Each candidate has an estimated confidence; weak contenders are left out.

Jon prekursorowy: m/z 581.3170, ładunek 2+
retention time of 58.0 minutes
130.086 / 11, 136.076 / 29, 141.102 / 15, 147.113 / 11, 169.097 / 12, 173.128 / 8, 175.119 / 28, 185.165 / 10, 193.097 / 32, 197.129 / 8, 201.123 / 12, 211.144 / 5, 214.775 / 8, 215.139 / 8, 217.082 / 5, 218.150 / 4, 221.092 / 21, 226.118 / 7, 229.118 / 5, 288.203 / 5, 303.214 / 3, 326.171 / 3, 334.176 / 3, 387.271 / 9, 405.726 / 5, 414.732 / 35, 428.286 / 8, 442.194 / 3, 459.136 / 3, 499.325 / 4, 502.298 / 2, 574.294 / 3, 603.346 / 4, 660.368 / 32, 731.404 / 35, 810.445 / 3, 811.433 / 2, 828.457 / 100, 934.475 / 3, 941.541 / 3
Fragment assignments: y8+ = 828.457, y8++ = 414.732, y7+ = 731.404, a2+ = 193.097, y6+ = 660.368, imm(Y) = 136.076, y1+ = 175.119, b2+ = 221.092, internal-PA-CO = 141.102, internal-PA = 169.097, y3+ = 387.271, internal-PAG = 226.118, y8-H2O++ = 405.726, internal-LP = 211.144, internal-TD = 217.082, y2+ = 288.203, y5+ = 603.346, y9+ = 941.541, y8-H2O+ = 810.445, internal-PAGTD = 442.194, b3+ = 334.176, y8-NH3+ = 811.433, y4+ = 502.298
Peptide: GYLPAGTDVLR
Assignment confidence: 99%
Modified residues: none
Monoisotopic mass: 1160.6190 Da
Matched intensity: 78%
Bonds covered: 9 of 10

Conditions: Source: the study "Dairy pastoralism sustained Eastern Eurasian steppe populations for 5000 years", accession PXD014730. Protein digestion was performed with trypsin. Analysis was carried out on Q Exactive.